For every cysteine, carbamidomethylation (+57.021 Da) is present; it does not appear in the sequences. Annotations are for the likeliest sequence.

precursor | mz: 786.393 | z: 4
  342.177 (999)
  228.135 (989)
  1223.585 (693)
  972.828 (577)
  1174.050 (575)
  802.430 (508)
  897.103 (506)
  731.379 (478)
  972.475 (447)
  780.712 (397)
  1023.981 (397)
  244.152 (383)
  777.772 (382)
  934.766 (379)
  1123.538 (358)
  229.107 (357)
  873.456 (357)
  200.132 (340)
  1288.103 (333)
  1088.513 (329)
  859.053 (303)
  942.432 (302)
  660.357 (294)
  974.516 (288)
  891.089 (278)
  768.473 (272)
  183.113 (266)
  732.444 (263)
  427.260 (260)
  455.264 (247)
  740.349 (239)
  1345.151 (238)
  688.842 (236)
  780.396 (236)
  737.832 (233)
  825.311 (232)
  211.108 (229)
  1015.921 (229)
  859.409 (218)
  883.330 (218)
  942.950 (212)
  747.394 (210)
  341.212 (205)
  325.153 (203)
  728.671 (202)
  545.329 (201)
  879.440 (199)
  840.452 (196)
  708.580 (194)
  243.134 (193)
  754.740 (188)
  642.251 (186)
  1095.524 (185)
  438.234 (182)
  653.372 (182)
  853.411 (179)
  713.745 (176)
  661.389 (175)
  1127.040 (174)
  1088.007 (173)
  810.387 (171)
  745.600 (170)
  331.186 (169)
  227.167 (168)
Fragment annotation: y5 at 545.329 | y6 at 660.357 | y8 at 802.430 | y10 at 974.516 | y19^2 at 1023.981 | y20^2 at 1088.007 | y21^2 at 1123.538 | y22^2 at 1174.050 | y23^2 at 1223.585 | y24^2 at 1288.103 | y27^3 at 972.475 | b2 at 228.135 | b3 at 342.177 | b4 at 455.264 | b2-NH3 at 211.108 | b3-NH3 at 325.153 | b4-NH3 at 438.234 | b20-NH3^2 at 1127.040 | int(LE) at 243.134 | y20^2+i at 1088.513
Potential peptides:
- LNNLLEVTAQYAYHHNESATAAADLTSPK (0.99)
Monoisotopic mass: 3141.5367 Da
Matched intensity: 40%
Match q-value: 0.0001
Species: Toxoplasma gondii
Observed mass: 3141.543 Da

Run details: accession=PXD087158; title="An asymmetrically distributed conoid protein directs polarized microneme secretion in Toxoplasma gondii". The sample is from Toxoplasma gondii ME49. Sample details: extract: streptavidin enrichment of biotinylated proteins, in-gel tryptic digest. The proteins had been digested by trypsin.